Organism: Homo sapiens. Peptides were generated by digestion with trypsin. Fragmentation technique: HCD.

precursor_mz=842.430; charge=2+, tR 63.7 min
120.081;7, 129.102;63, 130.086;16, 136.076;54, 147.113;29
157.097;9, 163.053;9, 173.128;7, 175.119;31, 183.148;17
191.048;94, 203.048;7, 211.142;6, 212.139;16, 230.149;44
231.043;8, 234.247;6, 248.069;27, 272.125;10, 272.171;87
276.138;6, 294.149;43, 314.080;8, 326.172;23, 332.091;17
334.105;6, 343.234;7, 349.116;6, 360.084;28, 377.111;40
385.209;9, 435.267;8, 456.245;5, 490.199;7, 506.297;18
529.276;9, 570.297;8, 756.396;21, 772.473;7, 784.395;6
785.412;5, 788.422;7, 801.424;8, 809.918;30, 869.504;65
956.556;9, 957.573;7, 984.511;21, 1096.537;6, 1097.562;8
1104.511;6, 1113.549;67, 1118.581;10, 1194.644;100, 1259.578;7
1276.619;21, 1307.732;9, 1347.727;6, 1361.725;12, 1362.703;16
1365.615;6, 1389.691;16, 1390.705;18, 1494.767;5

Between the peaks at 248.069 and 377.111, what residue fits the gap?
Spacing 129.042 -> glutamate (E), residue mass 129.043.

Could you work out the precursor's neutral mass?
1682.845 Da, i.e. (m/z − 1.00728) × 2.

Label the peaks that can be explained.
175.119	y1
272.171	y2
529.276	y4
756.396	y6
984.511	y8
1194.644	y10
1307.732	y11
191.048	b1
248.069	b2
377.111	b3
490.199	b4
163.053	a1
349.116	a3
326.172	PLD internal
456.245	LDIN internal

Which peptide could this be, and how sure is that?
[Carbamyl]-M[Oxidation]GELPLDINIQEPR (probable, 90%)

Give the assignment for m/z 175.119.
Ion y1 is the peak at m/z 175.119: the last residue (R), charge 1+.